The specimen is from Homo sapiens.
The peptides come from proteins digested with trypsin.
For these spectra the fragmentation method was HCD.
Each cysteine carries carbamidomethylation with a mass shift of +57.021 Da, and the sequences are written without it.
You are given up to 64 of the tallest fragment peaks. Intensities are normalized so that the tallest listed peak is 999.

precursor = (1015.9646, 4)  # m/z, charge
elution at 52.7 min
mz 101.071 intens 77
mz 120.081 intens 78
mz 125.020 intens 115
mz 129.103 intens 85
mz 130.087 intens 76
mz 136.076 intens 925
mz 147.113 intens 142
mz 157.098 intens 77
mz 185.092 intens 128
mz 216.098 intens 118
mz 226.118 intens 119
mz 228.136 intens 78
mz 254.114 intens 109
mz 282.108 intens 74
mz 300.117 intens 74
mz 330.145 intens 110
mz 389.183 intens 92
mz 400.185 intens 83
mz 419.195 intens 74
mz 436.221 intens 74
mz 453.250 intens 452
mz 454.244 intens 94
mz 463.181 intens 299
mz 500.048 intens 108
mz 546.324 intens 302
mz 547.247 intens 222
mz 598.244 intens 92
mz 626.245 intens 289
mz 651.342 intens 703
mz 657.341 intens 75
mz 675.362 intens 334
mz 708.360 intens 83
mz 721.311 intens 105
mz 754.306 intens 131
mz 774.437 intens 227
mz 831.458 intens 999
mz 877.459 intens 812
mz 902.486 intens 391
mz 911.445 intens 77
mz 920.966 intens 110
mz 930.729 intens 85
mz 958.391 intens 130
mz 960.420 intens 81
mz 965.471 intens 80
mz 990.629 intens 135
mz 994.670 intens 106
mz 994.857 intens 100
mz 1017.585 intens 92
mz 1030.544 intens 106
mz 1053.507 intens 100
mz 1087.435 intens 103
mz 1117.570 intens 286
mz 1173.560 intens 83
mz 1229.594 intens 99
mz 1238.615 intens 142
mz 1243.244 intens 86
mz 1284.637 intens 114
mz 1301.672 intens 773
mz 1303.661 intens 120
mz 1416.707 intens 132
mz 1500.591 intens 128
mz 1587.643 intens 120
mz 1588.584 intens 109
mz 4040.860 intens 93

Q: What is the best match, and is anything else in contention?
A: DSPYYQGFESYYSPSYAQSSPGALNPSSQAGVESQALK
Conf.: 0.99

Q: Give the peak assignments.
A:
mz,ion
147.113,y1
546.324,y5
675.362,y6
774.437,y7
831.458,y8
902.486,y9
1030.544,y10
1117.570,y11
1301.672,y13
651.342,y13^2
708.360,y14^2
877.459,y18^2
920.966,y19^2
300.117,b3
463.181,b4
626.245,b5
754.306,b6
958.391,b8
1087.435,b9
1500.591,b12
1587.643,b13
129.103,y1-H2O
130.087,y1-NH3
1284.637,y13-NH3
282.108,b3-H2O
157.098,GV internal
185.092,SP internal
216.098,QS internal
226.118,PGA internal
228.136,LN internal
400.185,QSSP internal
419.195,PSYA internal
547.247,PSYAQ internal
101.071,immonium Q
120.081,immonium F
136.076,immonium Y

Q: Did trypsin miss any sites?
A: Count: 0.

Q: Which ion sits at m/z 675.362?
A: You are looking at y6 at m/z 675.362, which corresponds to the last 6 residues (ESQALK), charge 1+.

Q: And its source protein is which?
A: Zinc finger protein 609 (ZNF609, O15014), residues 888 to 925.